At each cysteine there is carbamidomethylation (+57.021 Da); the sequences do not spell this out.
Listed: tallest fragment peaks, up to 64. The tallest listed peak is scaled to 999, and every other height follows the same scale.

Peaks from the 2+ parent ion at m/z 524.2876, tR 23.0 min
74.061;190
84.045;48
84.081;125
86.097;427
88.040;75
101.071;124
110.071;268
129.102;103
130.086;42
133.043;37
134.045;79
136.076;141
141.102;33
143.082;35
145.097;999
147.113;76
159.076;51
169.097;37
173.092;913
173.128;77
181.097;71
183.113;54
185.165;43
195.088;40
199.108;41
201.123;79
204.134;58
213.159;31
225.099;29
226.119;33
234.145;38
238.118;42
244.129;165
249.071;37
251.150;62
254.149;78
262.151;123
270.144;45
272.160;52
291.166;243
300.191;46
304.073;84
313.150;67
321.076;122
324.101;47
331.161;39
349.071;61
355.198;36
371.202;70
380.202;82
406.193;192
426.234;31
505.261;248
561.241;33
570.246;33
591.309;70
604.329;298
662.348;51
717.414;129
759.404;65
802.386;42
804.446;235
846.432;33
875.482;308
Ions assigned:
y1 +K	147.113
y2 +G	204.134
y3 +S	291.166
y4 +D	406.193
y5 +V	505.261
y6 +V	604.329
y7 +L	717.414
y8 +S	804.446
y9 +A	875.482
b2 +TA	173.092
b3 +A	244.129
b4 +S	331.161
y1-H2O	129.102
y1-NH3	130.086
b3-H2O	226.119
b4-H2O	313.150
b5-H2O	426.234
a1	74.061
a2	145.097
int. AA	143.082
int. AS	159.076
int. SL-CO	173.128
int. SL-H2O	183.113
int. LV-CO	185.165
int. SL	201.123
int. LV	213.159
int. ASL-H2O	254.149
int. ASL	272.160
int. SLV	300.191
Imm-K-NH3	84.081
Imm-L/I	86.097
Imm-D	88.040
Possible identities:
  TAASLVVDSGK 0.99
Mods: none | Formula: C44H78N12O17 | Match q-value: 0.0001 | Organism: Mus musculus

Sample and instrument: The biological source of the sample is Mus musculus. Experimental condition: strain: B16F10; material: cells; genotype: stable expression of TurboID-MFN2; extract: streptavidin pull-down of biotinylated proteins. For digestion, trypsin was used. The instrument was Q Exactive, and the fragmentation method was HCD.